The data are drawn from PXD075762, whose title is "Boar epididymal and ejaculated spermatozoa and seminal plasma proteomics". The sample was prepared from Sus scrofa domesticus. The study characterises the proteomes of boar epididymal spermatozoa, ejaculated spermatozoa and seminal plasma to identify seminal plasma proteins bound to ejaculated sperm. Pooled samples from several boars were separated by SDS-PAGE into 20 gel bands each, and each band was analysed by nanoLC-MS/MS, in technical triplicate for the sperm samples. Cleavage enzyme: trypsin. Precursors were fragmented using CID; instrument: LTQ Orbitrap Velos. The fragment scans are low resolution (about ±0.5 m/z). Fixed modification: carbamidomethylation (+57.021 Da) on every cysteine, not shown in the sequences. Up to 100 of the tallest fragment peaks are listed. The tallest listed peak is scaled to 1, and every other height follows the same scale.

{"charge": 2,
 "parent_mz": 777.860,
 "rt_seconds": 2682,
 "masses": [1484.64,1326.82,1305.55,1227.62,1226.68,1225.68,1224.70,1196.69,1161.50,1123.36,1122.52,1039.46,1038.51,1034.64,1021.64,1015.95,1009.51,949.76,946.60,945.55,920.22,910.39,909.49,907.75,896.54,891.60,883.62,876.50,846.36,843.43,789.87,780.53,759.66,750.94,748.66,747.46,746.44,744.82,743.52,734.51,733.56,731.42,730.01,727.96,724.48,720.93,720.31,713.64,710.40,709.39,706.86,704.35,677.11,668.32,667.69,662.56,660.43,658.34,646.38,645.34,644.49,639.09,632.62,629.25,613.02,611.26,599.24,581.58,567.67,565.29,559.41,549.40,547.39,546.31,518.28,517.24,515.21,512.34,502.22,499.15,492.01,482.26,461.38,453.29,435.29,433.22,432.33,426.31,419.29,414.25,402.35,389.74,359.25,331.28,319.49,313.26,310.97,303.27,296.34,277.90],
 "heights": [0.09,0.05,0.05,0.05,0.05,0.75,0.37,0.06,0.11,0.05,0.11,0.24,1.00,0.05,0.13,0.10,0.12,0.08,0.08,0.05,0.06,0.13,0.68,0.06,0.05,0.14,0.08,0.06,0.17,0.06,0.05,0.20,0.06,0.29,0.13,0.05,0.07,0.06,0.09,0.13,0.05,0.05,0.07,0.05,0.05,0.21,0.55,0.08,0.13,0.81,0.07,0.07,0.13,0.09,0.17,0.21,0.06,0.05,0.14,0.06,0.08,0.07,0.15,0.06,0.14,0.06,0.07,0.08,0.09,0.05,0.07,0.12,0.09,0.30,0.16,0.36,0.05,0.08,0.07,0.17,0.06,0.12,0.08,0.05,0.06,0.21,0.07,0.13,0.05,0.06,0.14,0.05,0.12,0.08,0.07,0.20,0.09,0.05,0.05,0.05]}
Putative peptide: N[Deamidated]SKWEEAYINSGR
Probability: 95%
Modified residues: deamidation on N1 | Share of listed intensity explained: 50% | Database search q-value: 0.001 | Protein match: PMIS2 transmembrane protein (A0A8D0Z5A1) | Organism: Sus scrofa | Order taken from the database: N10-S11, G12-R13
Peak assignments: 1038.51 [y9] | 709.39 [y6] | 909.49 [y8] | 720.31 [y12(2+)] | 1224.70 [y10] | 517.24 [b4] | 546.31 [y5] | 1039.46 [y9 iso1] | 662.56 [b11(2+)] | 433.22 [y4] | 313.26 [b3-H2O] | 780.53 [y7] | 846.36 [b7] | 518.28 [b4 iso1] | 613.02 [y10(2+)] | 646.38 [b5] | 910.39 [y8 iso1] | 710.40 [y6 iso1] | 677.11 [y11(2+)] | 1009.51 [b8] | 1122.52 [b9] | 547.39 [y5 iso1] | 331.28 [b3] | 629.25 [b5-NH3] | 1305.55 [b11-H2O] | 303.27 [a3] | 1123.36 [b9 iso1]